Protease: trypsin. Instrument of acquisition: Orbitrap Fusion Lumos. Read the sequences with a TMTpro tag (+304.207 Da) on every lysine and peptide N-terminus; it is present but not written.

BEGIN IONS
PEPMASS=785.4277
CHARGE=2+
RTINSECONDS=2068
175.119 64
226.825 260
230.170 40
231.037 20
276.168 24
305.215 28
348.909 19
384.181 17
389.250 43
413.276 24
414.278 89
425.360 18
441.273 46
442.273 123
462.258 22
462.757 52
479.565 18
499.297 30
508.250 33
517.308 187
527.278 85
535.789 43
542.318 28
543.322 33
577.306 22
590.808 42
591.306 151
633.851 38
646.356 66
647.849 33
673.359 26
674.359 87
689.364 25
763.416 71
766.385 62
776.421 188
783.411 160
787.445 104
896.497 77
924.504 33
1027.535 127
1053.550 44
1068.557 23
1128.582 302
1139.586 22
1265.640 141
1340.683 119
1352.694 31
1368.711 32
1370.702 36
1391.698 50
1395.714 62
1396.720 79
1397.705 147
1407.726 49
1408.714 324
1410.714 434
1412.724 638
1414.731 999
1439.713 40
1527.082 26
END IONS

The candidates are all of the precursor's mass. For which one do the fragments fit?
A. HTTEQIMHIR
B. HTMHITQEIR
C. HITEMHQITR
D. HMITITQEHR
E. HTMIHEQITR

E.

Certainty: firm
Fragment ions:
175.119,y1
276.168,y2
305.215,intact tag
389.250,y3
414.278,a1
442.273,b1
462.757,b5^2
499.297,y4-H2O
508.250,internal IHEQ
517.308,y4
527.278,b6^2
543.322,b2
591.306,b7^2
646.356,y5
647.849,b8^2
674.359,b3
689.364,b9-H2O^2
766.385,y6-NH3
776.421,precursor-H2O^2
783.411,y6
787.445,b4
896.497,y7
924.504,b5
1027.535,y8
1053.550,b6
1128.582,y9